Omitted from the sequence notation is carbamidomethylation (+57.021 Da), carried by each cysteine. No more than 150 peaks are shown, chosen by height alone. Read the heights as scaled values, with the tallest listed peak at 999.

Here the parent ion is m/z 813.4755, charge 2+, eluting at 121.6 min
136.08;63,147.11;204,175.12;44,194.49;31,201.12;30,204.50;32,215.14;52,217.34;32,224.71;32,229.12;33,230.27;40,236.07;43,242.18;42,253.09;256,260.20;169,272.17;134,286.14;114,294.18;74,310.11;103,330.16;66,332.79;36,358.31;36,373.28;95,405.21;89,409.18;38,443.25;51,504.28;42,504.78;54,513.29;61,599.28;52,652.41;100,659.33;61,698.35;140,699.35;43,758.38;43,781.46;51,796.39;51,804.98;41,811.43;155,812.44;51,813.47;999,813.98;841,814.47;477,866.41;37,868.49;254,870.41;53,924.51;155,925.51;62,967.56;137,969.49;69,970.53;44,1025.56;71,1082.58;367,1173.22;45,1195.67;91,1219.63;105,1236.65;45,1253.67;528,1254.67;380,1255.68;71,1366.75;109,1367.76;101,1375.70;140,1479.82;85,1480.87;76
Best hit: RESPEVLLTLDILK - 0.99
Modified residues: none | Formula: C73H128N18O23 | Calculated monoisotopic mass: 1624.9400 Da | Mass error: -2.2 ppm | Explained intensity: 55% | Bond coverage: 8 of 13 | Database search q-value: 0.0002 | Neutral mass: 1624.936 Da | Order not fixed by the main ion series: R1-E5, L10-D11
Peak annotations: [(147.11, "y1+"), (242.18, "y2-H2O+"), (260.20, "y2+"), (330.16, "TLD internal"), (373.28, "y3+"), (443.25, "LTLD internal"), (504.28, "b9-H2O++"), (513.29, "b9++"), (599.28, "b5+"), (698.35, "b6+"), (699.35, "b6+ iso1"), (811.43, "b7+"), (812.44, "b7+ iso1"), (813.47, "precursor++"), (813.98, "precursor++ iso1"), (924.51, "b8+"), (925.51, "b8+ iso1"), (1025.56, "b9+"), (1236.65, "b11-NH3+"), (1253.67, "b11+"), (1254.67, "b11+ iso1"), (1255.68, "b11+ iso2"), (1366.75, "b12+"), (1367.76, "b12+ iso1")]
Likely co-fragmented peptide: IGDFIDVSEGPLIPR, charge 2, m/z 814.44; its peaks: y1+ 175.12, y2+ 272.17, b3+ 286.14, y6+ 652.41, y7+ 781.46, y8+ 868.49, y9+ 967.56, y10+ 1082.58, y11+ 1195.67

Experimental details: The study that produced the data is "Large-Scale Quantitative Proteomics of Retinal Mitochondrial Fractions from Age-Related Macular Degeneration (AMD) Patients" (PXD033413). Biological source: Homo sapiens. Experimental condition: material: retinal pigment epithelium, organelle-enriched fraction; clinical group: early AMD (Minnesota Grading System stage 2). The digesting enzyme was trypsin. The instrument used was Orbitrap Fusion Lumos.